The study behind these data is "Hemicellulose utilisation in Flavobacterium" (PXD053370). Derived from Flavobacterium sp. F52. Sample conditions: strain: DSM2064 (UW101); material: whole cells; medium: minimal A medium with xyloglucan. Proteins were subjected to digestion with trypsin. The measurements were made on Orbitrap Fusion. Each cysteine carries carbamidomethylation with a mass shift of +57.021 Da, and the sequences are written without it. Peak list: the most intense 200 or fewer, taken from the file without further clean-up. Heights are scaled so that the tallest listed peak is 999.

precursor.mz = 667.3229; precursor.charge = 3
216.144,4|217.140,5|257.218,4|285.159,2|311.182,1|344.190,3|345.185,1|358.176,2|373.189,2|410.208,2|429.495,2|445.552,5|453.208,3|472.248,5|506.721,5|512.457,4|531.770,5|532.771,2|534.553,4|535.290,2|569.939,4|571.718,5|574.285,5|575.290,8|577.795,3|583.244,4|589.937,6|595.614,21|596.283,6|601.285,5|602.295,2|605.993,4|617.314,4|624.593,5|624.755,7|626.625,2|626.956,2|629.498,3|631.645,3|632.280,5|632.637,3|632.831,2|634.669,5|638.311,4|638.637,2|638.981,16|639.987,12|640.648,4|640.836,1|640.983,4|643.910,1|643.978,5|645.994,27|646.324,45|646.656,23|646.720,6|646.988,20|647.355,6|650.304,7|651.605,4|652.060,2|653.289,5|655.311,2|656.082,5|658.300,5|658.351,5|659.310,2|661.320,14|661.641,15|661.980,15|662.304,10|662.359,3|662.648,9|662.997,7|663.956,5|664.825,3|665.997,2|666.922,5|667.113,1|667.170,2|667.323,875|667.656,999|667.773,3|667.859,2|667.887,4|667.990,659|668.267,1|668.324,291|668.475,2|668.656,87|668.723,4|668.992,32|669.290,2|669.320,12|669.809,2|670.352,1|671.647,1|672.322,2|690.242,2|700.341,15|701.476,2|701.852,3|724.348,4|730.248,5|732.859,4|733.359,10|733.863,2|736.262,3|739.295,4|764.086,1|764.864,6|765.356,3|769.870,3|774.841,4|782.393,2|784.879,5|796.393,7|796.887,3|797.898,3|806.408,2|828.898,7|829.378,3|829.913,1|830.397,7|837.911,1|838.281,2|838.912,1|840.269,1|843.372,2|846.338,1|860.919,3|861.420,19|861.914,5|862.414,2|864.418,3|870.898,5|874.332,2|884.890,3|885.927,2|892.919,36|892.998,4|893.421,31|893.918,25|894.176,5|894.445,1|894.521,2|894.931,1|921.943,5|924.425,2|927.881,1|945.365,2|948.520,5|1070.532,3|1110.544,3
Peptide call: SKGAQEAHEAIRPTDM(+15.99)SR
ID confidence: 0.99
Stretches of unproven order: A10-D15, M16-R18
Peak identities: 344.19: b(4), 345.19: y(3)-CH4SO, 472.25: b(5), 531.77: y(9)^2, 595.61: y(16)^3, 596.28: y(10)^2, 601.29: b(6), 638.31: y(17)^3, 645.99: prec-CH4SO^3, 646.32: prec-CH4SO^3 M+1, 646.66: prec-CH4SO^3 M+2, 646.99: prec-CH4SO^3 M+3, 655.31: b(7)-NH3, 661.32: prec-H2O^3, 661.64: prec-NH3^3, 661.98: prec-NH3^3 M+1, 664.83: y(11)^2, 667.32: prec^3, 667.66: prec^3 M+1, 672.32: b(7), 700.34: y(12)^2, 732.86: y(13)-CH4SO^2, 764.86: y(13)^2, 796.39: b(15)^2, 796.89: y(14)-CH4SO^2, 828.90: y(14)^2, 860.92: b(16)-H2O^2, 864.42: y(15)^2, 892.92: y(16)^2, 893.42: y(16)^2 M+1, 893.92: y(16)^2 M+2